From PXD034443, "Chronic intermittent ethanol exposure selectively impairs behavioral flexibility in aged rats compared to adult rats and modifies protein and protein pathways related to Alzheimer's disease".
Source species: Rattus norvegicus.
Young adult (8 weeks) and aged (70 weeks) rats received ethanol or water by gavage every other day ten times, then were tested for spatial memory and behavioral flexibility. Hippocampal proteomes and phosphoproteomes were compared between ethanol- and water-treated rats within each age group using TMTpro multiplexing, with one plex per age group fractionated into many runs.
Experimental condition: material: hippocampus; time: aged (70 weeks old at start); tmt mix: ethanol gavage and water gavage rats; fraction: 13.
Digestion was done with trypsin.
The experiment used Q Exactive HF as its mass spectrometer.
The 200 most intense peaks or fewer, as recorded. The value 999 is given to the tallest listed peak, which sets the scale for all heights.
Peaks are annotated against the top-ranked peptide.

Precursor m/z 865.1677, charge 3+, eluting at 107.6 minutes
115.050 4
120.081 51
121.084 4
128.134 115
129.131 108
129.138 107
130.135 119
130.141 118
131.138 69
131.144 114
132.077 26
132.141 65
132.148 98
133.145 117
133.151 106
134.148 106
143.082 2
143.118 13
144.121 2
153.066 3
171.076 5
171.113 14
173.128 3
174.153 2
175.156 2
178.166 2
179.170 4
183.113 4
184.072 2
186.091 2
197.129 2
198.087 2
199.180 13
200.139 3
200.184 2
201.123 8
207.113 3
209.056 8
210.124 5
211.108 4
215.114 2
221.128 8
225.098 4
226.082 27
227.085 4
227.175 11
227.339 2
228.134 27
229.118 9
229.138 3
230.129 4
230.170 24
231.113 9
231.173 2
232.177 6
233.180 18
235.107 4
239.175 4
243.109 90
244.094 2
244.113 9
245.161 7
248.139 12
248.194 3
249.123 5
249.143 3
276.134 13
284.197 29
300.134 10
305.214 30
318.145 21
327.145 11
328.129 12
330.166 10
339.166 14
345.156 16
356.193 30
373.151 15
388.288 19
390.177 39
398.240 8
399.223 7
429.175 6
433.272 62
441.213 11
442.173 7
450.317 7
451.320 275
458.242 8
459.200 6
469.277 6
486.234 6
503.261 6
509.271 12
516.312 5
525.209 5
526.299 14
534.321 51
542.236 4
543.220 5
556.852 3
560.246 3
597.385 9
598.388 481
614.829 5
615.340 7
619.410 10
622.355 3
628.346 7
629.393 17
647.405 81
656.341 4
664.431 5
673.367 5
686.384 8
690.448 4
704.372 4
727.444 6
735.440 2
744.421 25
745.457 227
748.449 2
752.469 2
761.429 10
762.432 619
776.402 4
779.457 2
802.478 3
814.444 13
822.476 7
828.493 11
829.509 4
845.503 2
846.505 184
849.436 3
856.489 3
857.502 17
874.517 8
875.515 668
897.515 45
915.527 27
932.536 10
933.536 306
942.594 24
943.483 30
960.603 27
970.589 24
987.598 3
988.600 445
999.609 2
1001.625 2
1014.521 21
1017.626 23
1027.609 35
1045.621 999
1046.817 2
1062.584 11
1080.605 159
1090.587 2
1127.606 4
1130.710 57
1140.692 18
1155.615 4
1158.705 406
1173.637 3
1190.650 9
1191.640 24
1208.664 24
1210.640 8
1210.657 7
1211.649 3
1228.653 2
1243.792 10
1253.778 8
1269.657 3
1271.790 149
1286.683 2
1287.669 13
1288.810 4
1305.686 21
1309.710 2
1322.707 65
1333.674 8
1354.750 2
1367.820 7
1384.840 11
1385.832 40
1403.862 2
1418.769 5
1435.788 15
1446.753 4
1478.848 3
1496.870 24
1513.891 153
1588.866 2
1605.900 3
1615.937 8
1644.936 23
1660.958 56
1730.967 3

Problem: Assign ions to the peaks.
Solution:
mz,ion
451.320,y1
598.388,y2
745.457,y3
846.505,y4
933.536,y5
1080.605,y6
1208.664,y7
1322.707,y8
1435.788,y9
1605.900,y11
433.272,b1
534.321,b2
647.405,b3
762.432,b4
875.515,b5
988.600,b6
1045.621,b7
1158.705,b8
1271.790,b9
1385.832,b10
1513.891,b11
1660.958,b12
727.444,y3-H2O
828.493,y4-H2O
915.527,y5-H2O
1062.584,y6-H2O
1190.650,y7-H2O
1191.640,y7-NH3
1305.686,y8-NH3
1418.769,y9-NH3
1588.866,y11-NH3
516.312,b2-H2O
629.393,b3-H2O
744.421,b4-H2O
857.502,b5-H2O
970.589,b6-H2O
1027.609,b7-H2O
1140.692,b8-H2O
1253.778,b9-H2O
1367.820,b10-H2O
1496.870,b11-NH3
1730.967,b13-NH3
619.410,a3
960.603,a6
1017.626,a7
1130.710,a8
1243.792,a9
143.118,LG-CO internal
171.113,LG internal
199.180,LL-CO internal
200.139,IN-CO internal
201.123,LD-CO internal
207.113,FS-CO internal
215.114,NQ-CO internal
221.128,TF-CO internal
227.175,LL internal
228.134,IN internal
229.118,LD internal
231.113,TF-H2O internal
235.107,FS internal
243.109,NQ internal
248.139,QF-CO internal
249.123,TF internal
276.134,QF internal
284.197,LLG internal
330.166,TLD internal
356.193,INQ internal
390.177,NQF internal
398.240,GLIN internal
399.223,DLLG internal
469.277,LINQ internal
503.261,INQF internal
120.081,immonium F
305.214,tag ion
128.134,reporter ion
129.131,reporter ion
129.138,reporter ion
130.135,reporter ion
130.141,reporter ion
131.138,reporter ion
131.144,reporter ion
132.141,reporter ion
132.148,reporter ion
133.145,reporter ion
133.151,reporter ion
134.148,reporter ion
121.084,immonium F M+1
144.121,LG-CO internal M+1
200.184,LL-CO internal M+1
229.138,IN internal M+1
244.113,NQ internal M+1
249.143,QF-CO internal M+1

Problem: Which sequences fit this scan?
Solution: (tmtpro)-QTLDLLGLINQFSTFFK(tmtpro) 0.99
Further peaks fit a co-eluting peptide: (tmtpro)-YFAQEALTVLSLA, charge 2, m/z 865.49; its peaks: b3 686.384, b4 814.444, b5 943.483, b6 1014.521, b7 1127.606, b8 1228.653